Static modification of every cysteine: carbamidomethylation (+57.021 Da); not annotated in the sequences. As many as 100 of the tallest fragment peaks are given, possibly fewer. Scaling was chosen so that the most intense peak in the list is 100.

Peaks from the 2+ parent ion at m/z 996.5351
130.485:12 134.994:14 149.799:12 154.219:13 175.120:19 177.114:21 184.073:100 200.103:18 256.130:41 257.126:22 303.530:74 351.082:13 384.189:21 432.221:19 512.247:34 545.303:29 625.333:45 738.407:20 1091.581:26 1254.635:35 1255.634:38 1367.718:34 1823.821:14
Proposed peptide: (+27.99)-GVAQQLLYNAFTLIQER - 90%
Molecular formula: C90H142N24O27; Monoisotopic mass: 1991.0476 Da; Explained intensity: 60%; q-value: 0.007; Stretches of unproven order: G1-A3, N9-L13, Q15-E16
Assigned peaks:
ion	m/z
y1	175.120
internal-AQ	200.103
b3	256.130
internal-QQ	257.126
b4	384.189
y3	432.221
b5	512.247
y4	545.303
b6	625.333
b7	738.407
y9	1091.581
y10	1254.635
y10 isotope	1255.634
y11	1367.718

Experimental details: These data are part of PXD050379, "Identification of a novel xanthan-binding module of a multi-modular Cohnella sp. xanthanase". The sample originates from Cohnella sp. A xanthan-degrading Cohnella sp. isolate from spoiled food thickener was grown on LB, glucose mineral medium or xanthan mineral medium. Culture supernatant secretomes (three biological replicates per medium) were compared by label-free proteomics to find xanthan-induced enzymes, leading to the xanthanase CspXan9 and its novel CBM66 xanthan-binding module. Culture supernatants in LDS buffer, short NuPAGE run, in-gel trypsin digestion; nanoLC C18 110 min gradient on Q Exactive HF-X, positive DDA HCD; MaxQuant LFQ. Peptides were produced with trypsin as the protease. Fragmentation was done with HCD.